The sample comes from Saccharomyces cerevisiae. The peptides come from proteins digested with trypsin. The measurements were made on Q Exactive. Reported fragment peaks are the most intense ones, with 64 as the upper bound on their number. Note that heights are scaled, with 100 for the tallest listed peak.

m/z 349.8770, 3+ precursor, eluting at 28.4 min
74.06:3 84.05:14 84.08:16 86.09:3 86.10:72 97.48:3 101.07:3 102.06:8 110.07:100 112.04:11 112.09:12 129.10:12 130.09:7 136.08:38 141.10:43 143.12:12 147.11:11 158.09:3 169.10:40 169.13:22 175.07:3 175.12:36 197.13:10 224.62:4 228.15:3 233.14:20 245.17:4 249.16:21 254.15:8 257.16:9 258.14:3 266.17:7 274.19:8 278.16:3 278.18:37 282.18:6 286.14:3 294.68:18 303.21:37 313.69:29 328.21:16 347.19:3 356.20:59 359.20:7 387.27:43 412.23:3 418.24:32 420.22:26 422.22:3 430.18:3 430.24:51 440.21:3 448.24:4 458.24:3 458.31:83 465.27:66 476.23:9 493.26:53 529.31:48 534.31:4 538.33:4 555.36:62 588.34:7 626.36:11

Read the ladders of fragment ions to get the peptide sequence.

Neutral mass 1046.609 Da (precursor m/z 349.8770, 3+).

y series, C-terminal residue first, counted from water plus a proton (19.018):
y1 175.12: +156.10 = R
y2 274.19: +99.07 = V
y3 387.27: +113.08 = L/I
y4 458.31: +71.04 = A
y5 555.36: +97.05 = P
Going from the last y ion to the whole peptide (MH+): 492.26 = a gap of unknown composition

b series (read from the N-terminus; start 1.007, a proton):
b2 228.15: +227.14 = a gap consistent with A + R, or L/I + N, or Q + V
b3 356.20: +128.05 = Q
b4 493.26: +137.06 = H

Together the steps give <227.14>QHPALVR, with each open stretch written as its mass. I and L are not distinguished.

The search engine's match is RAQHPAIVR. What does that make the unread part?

Gap 227.14 -> RA (227.138)
The whole peptide comes to 1046.610 Da, against 1046.609 measured.

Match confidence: 99%
Assignments: Q-NH3 immonium at 84.05; L/I immonium at 86.10; Q immonium at 101.07; H immonium at 110.07; R-NH3 immonium at 112.09; internal PA-CO at 141.10; y1-NH3 at 158.09; internal PA at 169.10; y1 at 175.12; b2 at 228.15; y2-NH3 at 257.16; y2 at 274.19; y5²⁺ at 278.18; internal PAI at 282.18; a3 at 328.21; b3 at 356.20; y3 at 387.27; y4 at 458.31; a4 at 465.27; b4-NH3 at 476.23; b4 at 493.26; y5-NH3 at 538.33; y5 at 555.36